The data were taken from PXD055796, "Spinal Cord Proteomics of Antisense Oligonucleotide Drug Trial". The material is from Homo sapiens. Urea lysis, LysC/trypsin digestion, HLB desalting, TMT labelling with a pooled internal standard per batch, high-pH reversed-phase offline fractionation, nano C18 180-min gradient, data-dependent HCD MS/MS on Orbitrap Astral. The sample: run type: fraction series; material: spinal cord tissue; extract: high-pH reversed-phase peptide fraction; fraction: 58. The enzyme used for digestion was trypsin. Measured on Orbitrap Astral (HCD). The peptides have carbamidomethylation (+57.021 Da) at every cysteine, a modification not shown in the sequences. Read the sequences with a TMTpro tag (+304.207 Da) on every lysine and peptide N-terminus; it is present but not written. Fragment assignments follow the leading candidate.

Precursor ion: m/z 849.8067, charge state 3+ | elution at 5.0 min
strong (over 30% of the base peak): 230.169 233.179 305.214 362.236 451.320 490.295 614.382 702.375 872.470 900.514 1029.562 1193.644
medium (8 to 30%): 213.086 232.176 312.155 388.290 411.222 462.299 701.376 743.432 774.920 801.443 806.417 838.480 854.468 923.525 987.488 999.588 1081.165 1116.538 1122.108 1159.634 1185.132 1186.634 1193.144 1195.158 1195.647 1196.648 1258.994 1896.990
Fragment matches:
451.320  y1 +K
614.382  y2 +Y
743.432  y3 +E
872.470  y4 +E
987.488  y5 +D
1116.538  y6 +E
774.920  y7++ +K
923.525  y10++ +VVV
1029.562  y12++ +PD
362.236  b1 +G
490.295  b2 +Q
702.375  b4 +PD
801.443  b5 +V
900.514  b6 +V
999.588  b7 +V
838.480  b10++ +KED
462.299  a2
213.086  internal PD
312.155  internal PDV
411.222  internal PDVV
806.417  internal KEDE
305.214  tag ion
Best candidate: GQPDVVVKEDEEYK, probability 0.99
Chemical formula: C95[13C]21H186N20[15N]6O36
Precursor mass error: -2.6 ppm
Intensity explained: 67%
From protein: Acetyl-CoA acetyltransferase, mitochondrial (ACAT1, P24752)
Observed mass: 2546.398 Da
Stretches of unproven order: P3-D4